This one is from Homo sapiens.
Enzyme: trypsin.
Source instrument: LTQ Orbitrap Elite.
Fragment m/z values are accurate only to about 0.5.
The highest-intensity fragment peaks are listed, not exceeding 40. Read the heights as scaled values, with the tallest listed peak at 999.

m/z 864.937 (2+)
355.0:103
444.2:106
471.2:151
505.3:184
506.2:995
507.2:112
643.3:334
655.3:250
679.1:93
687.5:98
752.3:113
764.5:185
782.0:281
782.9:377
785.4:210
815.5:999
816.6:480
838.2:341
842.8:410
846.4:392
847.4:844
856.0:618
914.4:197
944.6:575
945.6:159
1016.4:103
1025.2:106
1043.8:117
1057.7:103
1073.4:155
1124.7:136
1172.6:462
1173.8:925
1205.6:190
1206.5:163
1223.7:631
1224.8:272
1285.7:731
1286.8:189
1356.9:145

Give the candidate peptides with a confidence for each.
QEDAPMIEPLVPEEK[+4.0251]
Confidence: very strong
Also possible: none found

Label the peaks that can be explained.
y4 (506.2), y7 (815.5), y8 (944.6), y9 (1057.7), y11 (1285.7), y11^2 (643.3), y12 (1356.9), y12^2 (679.1), b4 (444.2), b7 (785.4), b8 (914.4), b10 (1124.7), b11 (1223.7), b3-H2O (355.0), b6-NH3 (655.3), b11-H2O (1205.6), precursor-H2O^2 (856.0), y4 iso1 (507.2), y7 iso1 (816.6), y8 iso1 (945.6), b11-H2O iso1 (1206.5), b11 iso1 (1224.8), y11 iso1 (1286.8)

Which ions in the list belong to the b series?
b4, b7, b8, b10 and b11.

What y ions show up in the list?
y4, y7, y8, y9, y11 and y12.

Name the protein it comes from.
Isoform 2 of Band 4.1-like protein 3 (EPB41L3, Q9Y2J2-2), residues 589 to 603.

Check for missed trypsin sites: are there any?
No missed cleavages.